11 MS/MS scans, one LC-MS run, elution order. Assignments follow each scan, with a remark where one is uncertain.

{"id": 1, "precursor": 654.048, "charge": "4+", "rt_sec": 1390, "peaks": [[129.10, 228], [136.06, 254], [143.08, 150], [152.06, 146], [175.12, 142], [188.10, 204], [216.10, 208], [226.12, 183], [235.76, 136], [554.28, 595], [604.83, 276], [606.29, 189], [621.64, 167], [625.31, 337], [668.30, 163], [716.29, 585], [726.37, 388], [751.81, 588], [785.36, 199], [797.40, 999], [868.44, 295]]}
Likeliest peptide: NTPHRGSSAGGGGS[Phospho]GAAAATAATAGGQHR
Conf.: very low, 30%
Other possibilities: NTPHRGSS[Phospho]AGGGGSGAAAATAATAGGQHR - very low, 25%; NTPHRGS[Phospho]SAGGGGSGAAAATAATAGGQHR - very low, 25%; NT[Phospho]PHRGSSAGGGGSGAAAATAATAGGQHR - very low, 5%
The site of the modification is ambiguous.
Protein match: Interferon-related developmental regulator 1 (IFRD1, O00458)
Location: 8-36
Fragment matches for the leading candidate:
143.08,internal-AA
175.12,y1
188.10,a2
216.10,b2
554.28,y5
625.31,y6
716.29,b16 2+
726.37,y7
751.81,b17 2+
797.40,y8
868.44,y9

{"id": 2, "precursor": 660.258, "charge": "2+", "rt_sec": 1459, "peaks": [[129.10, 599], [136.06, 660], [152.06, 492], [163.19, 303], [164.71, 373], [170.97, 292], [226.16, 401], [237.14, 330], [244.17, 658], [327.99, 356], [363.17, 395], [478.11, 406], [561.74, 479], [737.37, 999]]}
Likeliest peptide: KM[Oxidation]SQPGS[Phospho]PS[Phospho]PK
Conf.: low, 45%
Other possibilities: KM[Oxidation]S[Phospho]QPGSPS[Phospho]PK - very low, 10%; KM[Oxidation]S[Phospho]QPGS[Phospho]PSPK - very low, 5%
The site of the modification is ambiguous.
Fragment matches for the leading candidate:
129.10,y1-H2O
226.16,y2-H2O
244.17,y2
363.17,b3

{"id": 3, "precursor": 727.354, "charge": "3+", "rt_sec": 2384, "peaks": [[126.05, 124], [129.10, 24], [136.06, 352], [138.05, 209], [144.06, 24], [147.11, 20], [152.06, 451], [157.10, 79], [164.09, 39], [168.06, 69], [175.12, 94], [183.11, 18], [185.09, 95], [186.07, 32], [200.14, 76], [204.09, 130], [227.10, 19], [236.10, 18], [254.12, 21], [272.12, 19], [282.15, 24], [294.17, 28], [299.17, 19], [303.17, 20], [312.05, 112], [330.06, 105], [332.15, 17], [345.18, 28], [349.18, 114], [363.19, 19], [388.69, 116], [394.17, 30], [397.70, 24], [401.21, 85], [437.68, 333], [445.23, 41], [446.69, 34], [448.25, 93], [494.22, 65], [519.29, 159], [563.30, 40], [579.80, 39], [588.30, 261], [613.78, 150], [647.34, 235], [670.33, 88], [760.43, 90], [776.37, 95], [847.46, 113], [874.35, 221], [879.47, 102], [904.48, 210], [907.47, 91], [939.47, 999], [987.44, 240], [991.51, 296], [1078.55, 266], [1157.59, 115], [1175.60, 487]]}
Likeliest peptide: HRS[Phospho]SISGSLPSSGSLQAVSSR
Conf.: low, 45%
Other possibilities: HRSS[Phospho]ISGSLPSSGSLQAVSSR - very low, 35%; HRSSIS[Phospho]GSLPSSGSLQAVSSR - very low, 15%
The site of the modification is ambiguous.
Protein match: Rab11 family-interacting protein 5 (RAB11FIP5, Q9BXF6)
Location: 354-374
Fragment matches for the leading candidate:
157.10,internal-PS-CO
175.12,y1
185.09,internal-PS
272.12,internal-PSS
282.15,b5-H3PO4 2+
294.17,b2
299.17,internal-QAV
345.18,internal-SISG
349.18,y3
363.19,b3-H3PO4
394.17,b7-H2O 2+
397.70,b8-H3PO4 2+
437.68,b8-H2O 2+
446.69,b8 2+
448.25,y4
494.22,b9-H2O 2+
519.29,y5
563.30,b5-H3PO4
588.30,y12 2+
647.34,y6
760.43,y7
847.46,y8
874.35,b8-H2O
904.48,y9
907.47,b9-H3PO4
987.44,b9-H2O
991.51,y10
1078.55,y11
1157.59,y12-H2O
1175.60,y12

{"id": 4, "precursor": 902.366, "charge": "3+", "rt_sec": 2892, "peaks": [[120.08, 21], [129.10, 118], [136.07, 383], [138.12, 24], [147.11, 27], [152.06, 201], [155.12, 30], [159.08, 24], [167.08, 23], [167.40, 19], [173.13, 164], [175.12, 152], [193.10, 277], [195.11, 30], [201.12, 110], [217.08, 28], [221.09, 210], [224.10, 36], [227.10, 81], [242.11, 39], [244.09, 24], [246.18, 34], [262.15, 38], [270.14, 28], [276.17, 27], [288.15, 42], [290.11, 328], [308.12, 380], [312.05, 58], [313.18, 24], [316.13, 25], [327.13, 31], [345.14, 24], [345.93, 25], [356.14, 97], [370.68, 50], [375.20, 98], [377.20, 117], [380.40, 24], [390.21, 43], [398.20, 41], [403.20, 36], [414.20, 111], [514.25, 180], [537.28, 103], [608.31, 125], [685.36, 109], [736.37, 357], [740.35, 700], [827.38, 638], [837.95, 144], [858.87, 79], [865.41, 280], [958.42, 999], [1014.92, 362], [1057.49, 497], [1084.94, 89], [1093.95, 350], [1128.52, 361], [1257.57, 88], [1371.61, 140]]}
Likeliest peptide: GYSISAGS[Phospho]DADTENEAVMSPEHAMR
Conf.: high, 90%
Other possibilities: GYSIS[Phospho]AGSDADTENEAVMSPEHAMR - very low, 5%
The site of the modification is ambiguous.
Share of listed intensity explained: 71%
Protein match: Teneurin-3 (TENM3, Q9P273)
Location: 109-133
Fragment matches for the leading candidate:
159.08,internal-SA
173.13,internal-SI-CO
175.12,y1
193.10,a2
201.12,internal-SI
217.08,internal-DT
221.09,b2
227.10,internal-PE
244.09,internal-EN
270.14,internal-SIS-H2O
288.15,internal-SIS
290.11,b3-H2O
308.12,b3
327.13,internal-TEN-H2O
345.14,internal-TEN
370.68,y6 2+
377.20,y3
403.20,b4-H2O
414.20,y7 2+
514.25,y4
740.35,y6
827.38,y7
858.87,y15 2+
958.42,y8
1014.92,y19-H3PO4 2+
1057.49,y9
1093.95,y21-H3PO4 2+
1128.52,y10
1257.57,y11
1371.61,y12

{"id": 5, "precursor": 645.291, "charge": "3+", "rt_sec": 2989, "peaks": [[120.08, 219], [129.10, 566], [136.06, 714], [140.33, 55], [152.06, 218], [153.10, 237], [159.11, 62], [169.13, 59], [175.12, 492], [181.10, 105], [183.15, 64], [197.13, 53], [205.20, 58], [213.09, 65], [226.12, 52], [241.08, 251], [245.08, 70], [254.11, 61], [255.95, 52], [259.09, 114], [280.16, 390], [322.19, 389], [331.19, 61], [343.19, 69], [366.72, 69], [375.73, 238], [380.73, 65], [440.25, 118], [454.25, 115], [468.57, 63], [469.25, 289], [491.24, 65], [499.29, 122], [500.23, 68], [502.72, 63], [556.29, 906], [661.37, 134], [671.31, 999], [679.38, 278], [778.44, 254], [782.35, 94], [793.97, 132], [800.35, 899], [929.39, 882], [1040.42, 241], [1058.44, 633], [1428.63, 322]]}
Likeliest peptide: T[Phospho]PVKPSSVEEEDSFFR
Conf.: very high, 99%
Share of listed intensity explained: 70%
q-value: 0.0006
Protein match: AF4/FMR2 family member 4 (AFF4, Q9UHB7)
Location: 674-689
Fragment matches:
120.08,imm F
169.13,internal-PV-CO
175.12,y1
181.10,b2-H3PO4
197.13,internal-PV
241.08,internal-EE-H2O
245.08,internal-ED
259.09,internal-EE
280.16,b3-H3PO4
322.19,y2
454.25,b9-H3PO4 2+
469.25,y3
500.23,internal-PSSVE
556.29,y4
671.31,y5
679.38,b7-H3PO4
778.44,b8-H3PO4
782.35,y6-H2O
800.35,y6
929.39,y7
1040.42,y8-H2O
1058.44,y8
1428.63,y12

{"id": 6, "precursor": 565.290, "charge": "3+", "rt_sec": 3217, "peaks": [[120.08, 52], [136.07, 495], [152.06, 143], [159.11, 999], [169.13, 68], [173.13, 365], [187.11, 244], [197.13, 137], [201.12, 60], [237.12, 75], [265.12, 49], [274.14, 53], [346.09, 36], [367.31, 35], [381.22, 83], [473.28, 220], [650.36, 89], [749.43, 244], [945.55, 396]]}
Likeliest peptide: SVSIYTPVVSLS[Phospho]PHK
Conf.: moderate, 70%
Other possibilities: SVSIYTPVVS[Phospho]LSPHK - very low, 20%
The site of the modification is ambiguous.
Protein match: Protein Spindly (SPDL1, Q96EA4)
Location: 504-518
Fragment matches for the leading candidate:
159.11,a2
169.13,internal-PV-CO
173.13,internal-SI-CO
187.11,b2
197.13,internal-PV
201.12,internal-SI
237.12,internal-YT-CO
265.12,internal-YT
274.14,b3
381.22,y3
473.28,y9-H3PO4 2+
650.36,y6-H3PO4
749.43,y7-H3PO4
945.55,y9-H3PO4

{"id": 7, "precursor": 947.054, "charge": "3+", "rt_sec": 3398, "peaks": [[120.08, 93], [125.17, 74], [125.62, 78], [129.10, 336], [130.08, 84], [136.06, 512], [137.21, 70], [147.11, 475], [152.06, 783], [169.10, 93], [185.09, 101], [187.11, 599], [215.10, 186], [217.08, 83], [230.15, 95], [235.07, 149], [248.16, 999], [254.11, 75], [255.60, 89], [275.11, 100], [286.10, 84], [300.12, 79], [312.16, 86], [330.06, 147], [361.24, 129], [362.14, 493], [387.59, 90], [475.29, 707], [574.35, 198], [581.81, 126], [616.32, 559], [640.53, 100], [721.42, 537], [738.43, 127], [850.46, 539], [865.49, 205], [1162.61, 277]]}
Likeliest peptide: DVM[Oxidation]SDETNNEETES[Phospho]PSQEFVNITK
Conf.: moderate, 80%
Fragment matches:
120.08,imm F
129.10,y1-H2O
130.08,y1-NH3
147.11,y1
185.09,internal-PS
187.11,a2
215.10,b2
230.15,y2-H2O
235.07,internal-M[Oxidation]S
248.16,y2
361.24,y3
362.14,b3
475.29,y4
574.35,y5
581.81,y10 2+
616.32,y11-H3PO4 2+
721.42,y6
850.46,y7
1162.61,y10

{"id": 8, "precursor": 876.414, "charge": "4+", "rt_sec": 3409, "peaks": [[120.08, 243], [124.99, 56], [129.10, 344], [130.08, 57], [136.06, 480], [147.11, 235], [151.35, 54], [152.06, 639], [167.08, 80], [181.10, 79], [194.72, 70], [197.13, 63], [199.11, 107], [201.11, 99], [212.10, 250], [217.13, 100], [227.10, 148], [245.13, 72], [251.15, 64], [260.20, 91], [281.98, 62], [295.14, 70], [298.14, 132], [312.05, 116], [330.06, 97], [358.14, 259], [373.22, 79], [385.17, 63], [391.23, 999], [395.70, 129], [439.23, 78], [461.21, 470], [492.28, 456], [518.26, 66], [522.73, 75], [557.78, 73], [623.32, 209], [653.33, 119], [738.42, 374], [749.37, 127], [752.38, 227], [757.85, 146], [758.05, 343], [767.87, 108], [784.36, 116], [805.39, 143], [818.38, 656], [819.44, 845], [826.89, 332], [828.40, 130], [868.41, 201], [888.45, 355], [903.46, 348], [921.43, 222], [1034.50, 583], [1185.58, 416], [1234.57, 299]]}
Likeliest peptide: MPEANQLHLPNLNSQVDSPSSEKS[Phospho]PVMTPFK
Conf.: high, 85%
Share of listed intensity explained: 55%
Protein match: Isoform 3 of LIM and calponin homology domains-containing protein 1 (LIMCH1, Q9UPQ0-3)
Location: 1118-1148
Fragment matches:
120.08,imm F
129.10,y1-H2O
130.08,y1-NH3
147.11,y1
181.10,internal-TP-H2O
197.13,internal-PV
199.11,internal-TP
201.11,a2
212.10,internal-PN
217.13,internal-PF-CO
227.10,internal-PE
245.13,internal-PF
251.15,internal-LH
298.14,internal-PEA
358.14,b3
373.22,y3-H2O
391.23,y3
439.23,internal-PNLN
461.21,b8 2+
492.28,y4
623.32,y5
752.38,y14-H3PO4 2+
757.85,y13 2+
784.36,b7
819.44,y7
888.45,y8-H3PO4
921.43,b8
1034.50,b9

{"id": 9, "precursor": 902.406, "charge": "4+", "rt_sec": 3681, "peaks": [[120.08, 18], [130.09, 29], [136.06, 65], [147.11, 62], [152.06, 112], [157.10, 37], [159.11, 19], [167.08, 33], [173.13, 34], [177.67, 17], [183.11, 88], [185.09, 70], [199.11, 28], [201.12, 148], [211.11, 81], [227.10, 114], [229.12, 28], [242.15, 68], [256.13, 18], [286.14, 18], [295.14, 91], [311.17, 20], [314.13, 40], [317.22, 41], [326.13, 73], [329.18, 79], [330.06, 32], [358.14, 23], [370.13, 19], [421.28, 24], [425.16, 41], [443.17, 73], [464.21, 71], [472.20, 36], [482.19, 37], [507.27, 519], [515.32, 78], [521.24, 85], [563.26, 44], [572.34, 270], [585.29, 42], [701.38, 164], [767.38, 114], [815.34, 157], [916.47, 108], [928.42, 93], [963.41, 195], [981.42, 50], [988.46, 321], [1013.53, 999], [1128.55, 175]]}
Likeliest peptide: EVDPSTGELQS[Phospho]LQMPESEGPSSLDPSQEGPTGLK
Conf.: moderate, 65%
Other possibilities: EVDPSTGELQSLQMPES[Phospho]EGPSSLDPSQEGPTGLK - very low, 10%; EVDPSTGELQSLQMPESEGPS[Phospho]SLDPSQEGPTGLK - very low, 5%; EVDPSTGELQSLQMPESEGPSS[Phospho]LDPSQEGPTGLK - very low, 5%
The site of the modification is ambiguous.
Protein match: Sequestosome-1 (SQSTM1, Q13501)
Location: 345-378
Fragment matches for the leading candidate:
130.09,y1-NH3
147.11,y1
157.10,internal-PS-CO
159.11,y3 2+
167.08,internal-PS-H2O
185.09,internal-PS
199.11,internal-PT
201.12,a2
211.11,b2-H2O
227.10,internal-PE
229.12,b2
242.15,internal-LQ
286.14,internal-PST
314.13,internal-PES
317.22,y3
326.13,b3-H2O
358.14,internal-MPE
443.17,internal-PESE
472.20,internal-PSTGE
507.27,y10 2+
515.32,y5
572.34,y6
585.29,internal-PSTGEL
701.38,y7
815.34,b8
916.47,y9
928.42,b9
1013.53,y10
1128.55,y11

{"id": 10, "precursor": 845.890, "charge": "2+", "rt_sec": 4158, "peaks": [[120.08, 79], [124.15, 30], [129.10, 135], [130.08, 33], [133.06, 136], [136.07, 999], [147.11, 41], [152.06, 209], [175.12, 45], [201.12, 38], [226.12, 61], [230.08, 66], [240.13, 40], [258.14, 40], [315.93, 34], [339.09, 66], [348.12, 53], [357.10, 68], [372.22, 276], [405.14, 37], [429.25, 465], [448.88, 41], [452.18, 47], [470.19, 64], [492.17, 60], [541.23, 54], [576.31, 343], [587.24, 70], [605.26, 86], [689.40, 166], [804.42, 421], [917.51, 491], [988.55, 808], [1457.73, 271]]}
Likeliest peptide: YS[Phospho]DGSIALDIFGPQK
Conf.: moderate, 70%
Other possibilities: YSDGS[Phospho]IALDIFGPQK - very low, 30%
The site of the modification is ambiguous.
Protein match: Tyrosine-protein phosphatase non-receptor type 13 (PTPN13, Q12923)
Location: 344-358
Fragment matches for the leading candidate:
120.08,imm F
129.10,y1-H2O
130.08,y1-NH3
136.07,imm Y
147.11,y1
201.12,internal-SI
226.12,internal-PQ
258.14,y2-NH3
348.12,b3-H3PO4
372.22,y3
405.14,b4-H3PO4
429.25,y4
492.17,b5-H3PO4
576.31,y5
605.26,b6-H3PO4
689.40,y6
804.42,y7
917.51,y8
988.55,y9

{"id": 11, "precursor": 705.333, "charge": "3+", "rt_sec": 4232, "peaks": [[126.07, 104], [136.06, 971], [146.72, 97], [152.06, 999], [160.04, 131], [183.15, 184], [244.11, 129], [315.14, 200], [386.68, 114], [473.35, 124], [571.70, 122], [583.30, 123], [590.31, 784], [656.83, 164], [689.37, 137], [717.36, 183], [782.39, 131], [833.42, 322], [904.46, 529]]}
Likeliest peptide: GWAFGSNS[Phospho]LPIAGSVGMGVAR
Conf.: low, 60%
Other possibilities: GWAFGS[Phospho]NSLPIAGSVGMGVAR - very low, 30%
The site of the modification is ambiguous.
Protein match: Protein Smaug homolog 2 (SAMD4B, Q5PRF9)
Location: 550-570
Fragment matches for the leading candidate:
244.11,b2
315.14,b3
590.31,y6
689.37,y7
833.42,y9
904.46,y10

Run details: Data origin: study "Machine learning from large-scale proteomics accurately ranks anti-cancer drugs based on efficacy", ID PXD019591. The sample was taken from Homo sapiens. The sample: material: cancer cell line. Digestion was done with trypsin. For these measurements the instrument was Q Exactive Plus.